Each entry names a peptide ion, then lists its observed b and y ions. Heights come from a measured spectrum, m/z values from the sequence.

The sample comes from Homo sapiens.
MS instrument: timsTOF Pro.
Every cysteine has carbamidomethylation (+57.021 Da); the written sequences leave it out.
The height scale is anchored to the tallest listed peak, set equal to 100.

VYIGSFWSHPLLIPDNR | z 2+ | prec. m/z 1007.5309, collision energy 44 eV
<peaks>
<peak mz="289.162" i="65"/> y2
<peak mz="501.242" i="73"/> y4
<peak mz="520.277" i="55"/> b5
<peak mz="614.326" i="63"/> y5
<peak mz="667.345" i="39"/> b6
<peak mz="727.410" i="34"/> y6
<peak mz="853.424" i="89"/> b7
<peak mz="937.547" i="100"/> y8
<peak mz="1074.605" i="76"/> y9
<peak mz="1077.515" i="68"/> b9
<peak mz="1161.637" i="16"/> y10
<peak mz="1513.820" i="73"/> b13
</peaks>

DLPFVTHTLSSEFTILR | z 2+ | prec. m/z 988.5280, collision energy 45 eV
<peaks>
<peak mz="229.118" i="100"/> b2
<peak mz="288.203" i="48"/> y2
<peak mz="326.171" i="22"/> b3
<peak mz="401.287" i="27"/> y3
<peak mz="473.239" i="44"/> b4
<peak mz="572.308" i="77"/> b5
<peak mz="649.403" i="27"/> y5
<peak mz="673.356" i="67"/> b6
<peak mz="778.446" i="41"/> y6
<peak mz="810.414" i="93"/> b7
<peak mz="865.478" i="42"/> y7
<peak mz="911.462" i="15"/> b8
<peak mz="952.510" i="33"/> y8
<peak mz="1024.546" i="42"/> b9
<peak mz="1065.594" i="37"/> y9
<peak mz="1111.578" i="26"/> b10
<peak mz="1166.642" i="26"/> y10
<peak mz="1303.700" i="24"/> y11
<peak mz="1327.653" i="23"/> b12
<peak mz="1404.748" i="33"/> y12
</peaks>

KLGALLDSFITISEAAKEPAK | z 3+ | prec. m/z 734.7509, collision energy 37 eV
<peaks>
<peak mz="218.150" i="43"/> y2
<peak mz="242.186" i="58"/> b2
<peak mz="299.208" i="47"/> b3
<peak mz="315.203" i="93"/> y3
<peak mz="370.245" i="44"/> b4
<peak mz="399.740" i="58"/> b8 2+
<peak mz="422.232" i="13"/> y8 2+
<peak mz="444.245" i="38"/> y4
<peak mz="465.748" i="54"/> y9 2+
<peak mz="483.329" i="35"/> b5
<peak mz="522.290" i="26"/> y10 2+
<peak mz="572.340" i="37"/> y5
<peak mz="572.814" i="55"/> y11 2+
<peak mz="580.340" i="40"/> b11 2+
<peak mz="596.413" i="64"/> b6
<peak mz="629.356" i="100"/> y12 2+
<peak mz="636.882" i="39"/> b12 2+
<peak mz="643.377" i="42"/> y6
<peak mz="711.440" i="30"/> b7
<peak mz="714.414" i="54"/> y7
<peak mz="744.919" i="37"/> b14 2+
<peak mz="746.406" i="58"/> y14 2+
<peak mz="798.472" i="51"/> b8
<peak mz="843.457" i="57"/> y8
<peak mz="860.462" i="33"/> y16 2+
<peak mz="917.004" i="43"/> y17 2+
<peak mz="930.489" i="42"/> y9
<peak mz="944.525" i="20"/> b18 2+
<peak mz="945.540" i="61"/> b9
<peak mz="981.033" i="46"/> y19 2+
<peak mz="1028.570" i="76"/> b20 2+
<peak mz="1043.573" i="24"/> y10
<peak mz="1058.625" i="8"/> b10
<peak mz="1144.621" i="19"/> y11
<peak mz="1159.672" i="9"/> b11
<peak mz="1257.705" i="33"/> y12
</peaks>

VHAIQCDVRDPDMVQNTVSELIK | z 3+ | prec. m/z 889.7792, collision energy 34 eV
<peaks>
<peak mz="237.135" i="100"/> b2
<peak mz="308.172" i="79"/> b3
<peak mz="373.281" i="28"/> y3
<peak mz="421.256" i="39"/> b4
<peak mz="540.274" i="33"/> b9 2+
<peak mz="549.314" i="46"/> b5
<peak mz="589.356" i="76"/> y5
<peak mz="597.788" i="38"/> b10 2+
<peak mz="646.314" i="12"/> b11 2+
<peak mz="688.424" i="85"/> y6
<peak mz="703.828" i="13"/> b12 2+
<peak mz="709.345" i="74"/> b6
<peak mz="769.348" i="31"/> b13 2+
<peak mz="818.882" i="64"/> b14 2+
<peak mz="824.372" i="79"/> b7
<peak mz="882.911" i="60"/> b15 2+
<peak mz="922.483" i="26"/> y16 2+
<peak mz="923.440" i="42"/> b8
<peak mz="939.933" i="14"/> b16 2+
<peak mz="979.996" i="26"/> y17 2+
<peak mz="1060.012" i="58"/> y18 2+
<peak mz="1083.507" i="49"/> b19 2+
<peak mz="1180.583" i="15"/> y20 2+
<peak mz="1216.101" i="12"/> y21 2+
<peak mz="1261.112" i="55"/> b22 2+
<peak mz="1261.682" i="32"/> y11
</peaks>

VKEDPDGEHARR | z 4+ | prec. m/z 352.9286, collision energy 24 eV
<peaks>
<peak mz="228.171" i="21"/> b2
<peak mz="270.162" i="46"/> y4 2+
<peak mz="357.213" i="54"/> b3
<peak mz="363.194" i="95"/> y6 2+
<peak mz="402.257" i="53"/> y3
<peak mz="420.707" i="66"/> y7 2+
<peak mz="469.234" i="100"/> y8 2+
<peak mz="472.240" i="52"/> b4
<peak mz="526.747" i="77"/> y9 2+
<peak mz="539.316" i="46"/> y4
<peak mz="569.293" i="12"/> b5
<peak mz="591.268" i="33"/> y10 2+
<peak mz="684.320" i="73"/> b6
</peaks>

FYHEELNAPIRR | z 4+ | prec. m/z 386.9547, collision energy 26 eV
<peaks>
<peak mz="289.124" i="51"/> b4 2+
<peak mz="306.701" i="53"/> y5 2+
<peak mz="363.722" i="100"/> y6 2+
<peak mz="420.264" i="74"/> y7 2+
<peak mz="448.198" i="44"/> b3
<peak mz="541.357" i="30"/> y4
<peak mz="549.307" i="49"/> y9 2+
<peak mz="551.254" i="35"/> b9 2+
<peak mz="612.394" i="22"/> y5
<peak mz="617.836" i="12"/> y10 2+
<peak mz="726.437" i="71"/> y6
<peak mz="968.564" i="10"/> y8
</peaks>

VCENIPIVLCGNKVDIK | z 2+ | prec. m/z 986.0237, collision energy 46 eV
<peaks>
<peak mz="260.106" i="38"/> b2
<peak mz="260.197" i="50"/> y2
<peak mz="375.224" i="11"/> y3
<peak mz="389.149" i="29"/> b3
<peak mz="474.292" i="40"/> y4
<peak mz="503.192" i="79"/> b4
<peak mz="602.387" i="32"/> y5
<peak mz="616.276" i="100"/> b5
<peak mz="713.329" i="25"/> b6
<peak mz="773.452" i="6"/> y7
<peak mz="826.413" i="43"/> b7
<peak mz="925.481" i="27"/> b8
<peak mz="933.482" i="25"/> y8
<peak mz="1038.565" i="13"/> b9
<peak mz="1046.566" i="44"/> y9
<peak mz="1145.635" i="12"/> y10
<peak mz="1198.596" i="6"/> b10
<peak mz="1258.719" i="16"/> y11
<peak mz="1355.771" i="23"/> y12
<peak mz="1468.856" i="11"/> y13
<peak mz="1582.899" i="5"/> y14
</peaks>

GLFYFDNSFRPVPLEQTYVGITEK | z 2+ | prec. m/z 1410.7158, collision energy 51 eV
<peaks>
<peak mz="490.287" i="97"/> y4
<peak mz="547.309" i="100"/> y5
<peak mz="646.377" i="100"/> y6
<peak mz="809.440" i="65"/> y7
<peak mz="857.383" i="32"/> b7
</peaks>